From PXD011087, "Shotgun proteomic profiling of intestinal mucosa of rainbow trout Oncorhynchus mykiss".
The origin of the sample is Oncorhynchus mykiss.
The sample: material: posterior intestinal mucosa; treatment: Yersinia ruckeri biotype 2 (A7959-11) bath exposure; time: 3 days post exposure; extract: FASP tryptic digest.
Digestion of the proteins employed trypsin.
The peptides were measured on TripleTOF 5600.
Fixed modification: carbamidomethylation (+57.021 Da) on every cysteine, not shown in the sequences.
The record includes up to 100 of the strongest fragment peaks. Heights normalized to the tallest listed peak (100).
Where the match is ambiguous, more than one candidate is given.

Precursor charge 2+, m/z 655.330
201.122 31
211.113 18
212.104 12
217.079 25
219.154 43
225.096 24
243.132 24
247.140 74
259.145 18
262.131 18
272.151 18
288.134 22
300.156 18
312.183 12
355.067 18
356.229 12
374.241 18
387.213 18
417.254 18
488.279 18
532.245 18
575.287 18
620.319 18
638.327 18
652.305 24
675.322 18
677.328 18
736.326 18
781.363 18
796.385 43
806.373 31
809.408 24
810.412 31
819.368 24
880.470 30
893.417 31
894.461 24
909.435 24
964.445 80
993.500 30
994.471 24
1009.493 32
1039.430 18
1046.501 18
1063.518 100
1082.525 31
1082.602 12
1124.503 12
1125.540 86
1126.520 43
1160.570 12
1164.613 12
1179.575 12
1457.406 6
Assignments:
- y_4, 374.241
- y_6, 620.319
- y_8, 806.373
- y_9, 893.417
- y_10, 964.445
- y_11, 1063.518
- b_2, 247.140
- b_4, 417.254
- y_4-H2O, 356.229
- y_11-NH3, 1046.501
- a_2, 219.154
Proposed peptides:
1) FVVASGEDMGAVK, 0.99
Modifications: none
Formula: C57H92N14O19S
Explained intensity: 31%
Backbone bonds with an ion: 6 of 12
Protein match: Methyltransferase type 11 domain-containing protein (LOC110494251, A0A060YFJ2)
Location: 121-133
Taxon: Oncorhynchus mykiss
Order taken from the database: F1-V2, G6-E7, D8-M9, G10-K13